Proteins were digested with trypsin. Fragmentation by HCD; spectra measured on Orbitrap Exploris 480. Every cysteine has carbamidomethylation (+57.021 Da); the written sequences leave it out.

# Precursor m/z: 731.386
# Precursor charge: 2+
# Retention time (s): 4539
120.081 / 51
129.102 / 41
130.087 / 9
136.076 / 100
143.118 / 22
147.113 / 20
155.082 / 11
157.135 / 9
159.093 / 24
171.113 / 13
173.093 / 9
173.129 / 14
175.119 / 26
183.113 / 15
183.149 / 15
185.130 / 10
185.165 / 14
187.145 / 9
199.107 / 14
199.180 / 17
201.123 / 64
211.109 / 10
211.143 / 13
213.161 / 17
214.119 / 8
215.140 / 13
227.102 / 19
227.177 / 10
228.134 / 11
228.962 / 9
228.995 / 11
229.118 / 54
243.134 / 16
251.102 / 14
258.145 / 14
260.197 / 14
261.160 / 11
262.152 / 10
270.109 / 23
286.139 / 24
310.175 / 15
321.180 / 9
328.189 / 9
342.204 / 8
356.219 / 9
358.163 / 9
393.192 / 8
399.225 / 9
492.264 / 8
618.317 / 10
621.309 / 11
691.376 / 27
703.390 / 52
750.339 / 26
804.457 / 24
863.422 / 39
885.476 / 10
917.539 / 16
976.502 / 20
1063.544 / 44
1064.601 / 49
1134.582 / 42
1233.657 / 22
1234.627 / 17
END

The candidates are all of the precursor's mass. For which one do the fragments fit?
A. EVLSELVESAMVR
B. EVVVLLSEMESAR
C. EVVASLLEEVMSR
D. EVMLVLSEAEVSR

C, i.e. EVVASLLEEVMSR. Looking at matched b and y ions, we get 4 for A, 5 for B, 14 for C and 4 for D.

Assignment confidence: 0.99
Identified fragments: 175.119 y(1) | 201.123 a(2) | 211.109 b(2)-H2O | 229.118 b(2) | 258.145 int(VAS) | 262.152 y(2) | 310.175 b(3)-H2O | 328.189 b(3) | 356.219 int(LLE) | 358.163 int(EEV) | 393.192 y(3) | 399.225 b(4) | 492.264 y(4) | 621.309 y(5) | 750.339 y(6) | 863.422 y(7) | 976.502 y(8) | 1063.544 y(9) | 1134.582 y(10) | 1233.657 y(11)